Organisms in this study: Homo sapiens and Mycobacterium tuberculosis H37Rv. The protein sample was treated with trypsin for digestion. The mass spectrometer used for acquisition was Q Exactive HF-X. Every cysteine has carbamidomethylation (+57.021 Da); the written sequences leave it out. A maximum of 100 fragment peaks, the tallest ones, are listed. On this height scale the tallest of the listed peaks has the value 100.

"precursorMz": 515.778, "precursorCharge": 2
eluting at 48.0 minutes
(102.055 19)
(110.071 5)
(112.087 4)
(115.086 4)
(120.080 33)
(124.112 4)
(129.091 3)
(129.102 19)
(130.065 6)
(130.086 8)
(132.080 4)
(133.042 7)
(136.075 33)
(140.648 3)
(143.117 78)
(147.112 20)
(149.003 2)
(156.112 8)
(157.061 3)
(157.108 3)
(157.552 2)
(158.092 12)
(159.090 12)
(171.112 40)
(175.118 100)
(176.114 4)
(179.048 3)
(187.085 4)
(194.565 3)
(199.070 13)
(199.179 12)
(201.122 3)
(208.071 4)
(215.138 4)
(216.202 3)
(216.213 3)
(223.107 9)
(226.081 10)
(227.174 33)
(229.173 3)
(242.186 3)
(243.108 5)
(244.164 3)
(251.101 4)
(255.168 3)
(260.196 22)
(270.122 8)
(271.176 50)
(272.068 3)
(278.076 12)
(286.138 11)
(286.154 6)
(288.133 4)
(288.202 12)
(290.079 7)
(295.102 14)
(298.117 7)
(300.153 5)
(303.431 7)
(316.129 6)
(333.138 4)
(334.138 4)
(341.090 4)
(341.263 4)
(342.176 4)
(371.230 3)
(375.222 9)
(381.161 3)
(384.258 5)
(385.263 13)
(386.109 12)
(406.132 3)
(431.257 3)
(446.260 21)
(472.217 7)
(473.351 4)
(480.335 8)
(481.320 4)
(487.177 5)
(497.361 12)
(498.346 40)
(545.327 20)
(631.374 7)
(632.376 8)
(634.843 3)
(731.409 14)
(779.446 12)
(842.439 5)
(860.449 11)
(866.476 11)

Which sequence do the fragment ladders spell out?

The neutral mass calculated from the precursor m/z 515.778 and charge 2+ is 1029.541 Da.

Reading the y ions from the C-terminus, with water plus a proton (19.018) as the start:
y1 147.112: +128.094 = K
y2 260.196: +113.084 = L/I
y3 375.222: +115.026 = a gap consistent with D
y4 446.260: +71.038 = A
y5 545.327: +99.067 = V
y6 731.409: +186.082 = W
y7 860.449: +129.040 = E
Last y ion to MH+: 170.10 = perhaps A + V, or G + L/I (order unknown)

b ladder from the N-terminus, baseline proton = 1.007:
b2 171.112: +170.105 = perhaps A + V, or G + L/I (order unknown)
b3 300.153: +129.041 = E

Reading, N- to C-terminus: {170.105}EWVA{115.026}LK (unresolved stretches are given as masses). L stands for leucine or isoleucine, which have the same mass.

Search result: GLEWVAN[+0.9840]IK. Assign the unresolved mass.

The gap of 170.105 is GL, calculated 170.106.
The gap of 115.026 is N[+0.9840], calculated 115.027.
The whole peptide comes to 1029.549 Da, against 1029.541 measured.

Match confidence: 90%
Interpreted peaks:
- 143.117: a2
- 171.112: b2
- 260.196: y2
- 446.260: y4
- 545.327: y5
- 147.112: y1
- 129.102: y1-H2O
- 102.055: immonium E
- 731.409: y6
- 159.090: immonium W
- 860.449: y7
- 286.138: VAN[+0.9840] internal
- 375.222: y3
- 130.086: y1-NH3
- 472.217: WVAN[+0.9840] internal
- 300.153: b3
- 842.439: y7-H2O
- 242.186: y2-H2O